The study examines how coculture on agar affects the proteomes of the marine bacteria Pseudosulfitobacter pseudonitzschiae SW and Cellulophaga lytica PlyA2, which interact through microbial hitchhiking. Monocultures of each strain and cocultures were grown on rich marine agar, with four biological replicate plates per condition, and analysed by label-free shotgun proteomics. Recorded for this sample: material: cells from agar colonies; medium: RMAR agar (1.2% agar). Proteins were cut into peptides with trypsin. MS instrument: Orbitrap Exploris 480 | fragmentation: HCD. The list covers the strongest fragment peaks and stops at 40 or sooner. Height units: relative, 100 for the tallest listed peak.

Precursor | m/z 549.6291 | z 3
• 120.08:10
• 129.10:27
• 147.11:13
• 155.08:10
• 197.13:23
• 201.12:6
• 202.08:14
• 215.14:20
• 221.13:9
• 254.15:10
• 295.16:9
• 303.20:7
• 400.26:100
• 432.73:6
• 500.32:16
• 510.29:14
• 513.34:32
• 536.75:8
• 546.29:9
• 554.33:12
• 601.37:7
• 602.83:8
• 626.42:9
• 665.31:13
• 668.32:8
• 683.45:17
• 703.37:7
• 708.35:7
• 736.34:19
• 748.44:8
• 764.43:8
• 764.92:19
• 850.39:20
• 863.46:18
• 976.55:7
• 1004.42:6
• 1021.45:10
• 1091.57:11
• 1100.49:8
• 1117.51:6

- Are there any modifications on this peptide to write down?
  No, there is none to report.

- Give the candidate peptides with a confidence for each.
  TFREMANNGLIPGVK (near certain, 99%)

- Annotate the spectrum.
  147.11 (y1 +K), 303.20 (y3 +GV), 400.26 (y4 +P), 513.34 (y5 +I), 626.42 (y6 +L), 683.45 (y7 +G), 665.31 (b5), 736.34 (b6 +A), 850.39 (b7 +N), 1021.45 (b9 +NG), 129.10 (y1-18), 1004.42 (b9-17), 1117.51 (b10-17), 221.13 (a2), 708.35 (a6), 155.08 (internal-PG), 254.15 (internal-PGV), 120.08 (imm F)

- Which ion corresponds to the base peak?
  m/z 400.26 is y4: the last 4 residues (PGVK), charge 1+.

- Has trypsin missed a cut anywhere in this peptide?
  The missed-cleavage count is 1, with no cut after R3.

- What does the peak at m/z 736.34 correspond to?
  The identity of the m/z 736.34 peak is b6: the first 6 residues (TFREMA), charge 1+.